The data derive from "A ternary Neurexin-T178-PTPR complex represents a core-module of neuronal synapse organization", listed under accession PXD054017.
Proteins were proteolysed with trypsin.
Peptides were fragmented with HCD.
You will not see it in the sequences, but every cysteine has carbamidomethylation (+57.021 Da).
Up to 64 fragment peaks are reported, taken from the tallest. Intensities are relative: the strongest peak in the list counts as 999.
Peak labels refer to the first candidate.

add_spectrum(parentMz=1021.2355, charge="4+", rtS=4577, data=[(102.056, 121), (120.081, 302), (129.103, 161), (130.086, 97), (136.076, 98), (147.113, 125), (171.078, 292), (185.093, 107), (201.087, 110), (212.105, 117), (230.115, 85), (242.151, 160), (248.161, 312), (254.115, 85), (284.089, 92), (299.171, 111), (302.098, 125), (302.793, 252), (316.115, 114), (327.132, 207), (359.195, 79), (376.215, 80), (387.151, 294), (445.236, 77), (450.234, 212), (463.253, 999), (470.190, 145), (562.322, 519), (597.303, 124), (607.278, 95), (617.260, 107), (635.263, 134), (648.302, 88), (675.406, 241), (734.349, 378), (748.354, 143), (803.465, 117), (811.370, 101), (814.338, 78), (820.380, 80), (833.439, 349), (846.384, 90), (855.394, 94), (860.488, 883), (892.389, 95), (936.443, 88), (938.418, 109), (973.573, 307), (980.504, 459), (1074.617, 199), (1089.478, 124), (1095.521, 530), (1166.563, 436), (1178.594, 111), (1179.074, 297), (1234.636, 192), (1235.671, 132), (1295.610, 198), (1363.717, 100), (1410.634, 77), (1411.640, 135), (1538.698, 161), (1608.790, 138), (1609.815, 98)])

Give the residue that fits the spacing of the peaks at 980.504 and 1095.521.
The residue mass of aspartate (D) is 115.027, which matches the gap of 115.017.

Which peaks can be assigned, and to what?
ion	m/z
y4	463.25
y8	860.49
b9	1095.52
y5	562.32
b8	980.50
b10	1166.56
b7	833.44
y2	248.16
y9	973.57
imm. F	120.08
internal-PSSD	387.15
y6	675.41
b4	450.23
y10	1074.62
b11	1295.61
y11	1234.64
b14	1538.70
y1-H2O	129.10
internal-LQ	242.15
y15	1608.79
internal-EDG	302.10
y1	147.11
b5	597.30
imm. E	102.06
internal-QT-H2O	212.11
y7	803.47
internal-DAE	316.12
internal-LGQ	299.17
y22²⁺	1178.59
internal-AE	201.09
internal-SP	185.09
b15-H2O²⁺	811.37
y1-NH3	130.09
internal-EDG-H2O	284.09
b11²⁺	648.30
internal-QT	230.12
y3	376.22
b15²⁺	820.38
y3-NH3	359.20
y4-H2O	445.24
b12	1410.63

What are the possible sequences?
1. [Gln->pyro-Glu]-QPLQFHVFDAEDGATSPSSDTFLGSTECTLGQIVSQTK (very high)